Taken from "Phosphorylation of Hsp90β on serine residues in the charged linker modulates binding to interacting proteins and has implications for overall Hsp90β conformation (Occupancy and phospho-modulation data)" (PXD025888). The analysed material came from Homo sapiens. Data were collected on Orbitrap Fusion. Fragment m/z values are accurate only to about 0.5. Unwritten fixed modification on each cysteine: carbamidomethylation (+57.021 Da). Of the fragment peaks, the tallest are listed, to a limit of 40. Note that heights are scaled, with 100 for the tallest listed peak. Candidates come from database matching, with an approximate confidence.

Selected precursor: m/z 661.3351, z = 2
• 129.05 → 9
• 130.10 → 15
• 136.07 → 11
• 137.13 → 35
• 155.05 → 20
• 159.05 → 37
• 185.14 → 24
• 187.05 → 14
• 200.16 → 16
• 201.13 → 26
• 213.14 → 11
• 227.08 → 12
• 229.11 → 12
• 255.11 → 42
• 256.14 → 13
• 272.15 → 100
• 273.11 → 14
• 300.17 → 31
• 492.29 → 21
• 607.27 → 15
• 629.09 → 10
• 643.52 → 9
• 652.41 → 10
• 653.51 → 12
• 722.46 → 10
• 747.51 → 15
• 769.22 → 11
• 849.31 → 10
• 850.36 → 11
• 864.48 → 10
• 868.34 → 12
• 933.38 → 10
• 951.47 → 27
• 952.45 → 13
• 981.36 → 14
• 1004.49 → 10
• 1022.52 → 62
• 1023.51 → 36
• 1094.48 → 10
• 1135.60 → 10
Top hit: WLASAADDHTVK[Label:13C(6)15N(2)]
Confidence: confident, 99%
Mods: a heavy SILAC label on K12
Elemental formula: C52[13C]6H88N14[15N]2O19
Calculated monoisotopic mass: 1320.6554 Da
Precursor error: +0.2 ppm
Intensity explained: 52%
From protein: Katanin p80 WD40 repeat-containing subunit B1 (KATNB1, Q9BVA0)
Protein's organism: Homo sapiens
Observed mass: 1320.656 Da
Residues the ladder does not order: H9-V11
Fragment assignments: 137.13 = y1-H2O | 155.05 = y1 | 272.15 = a2 | 300.17 = b2 | 492.29 = y4 | 607.27 = y5 | 652.41 = prec-H2O^2 | 722.46 = y6 | 864.48 = y8 | 951.47 = y9 | 952.45 = y9 M+1 | 1004.49 = y10-H2O | 1022.52 = y10 | 1023.51 = y10 M+1 | 1135.60 = y11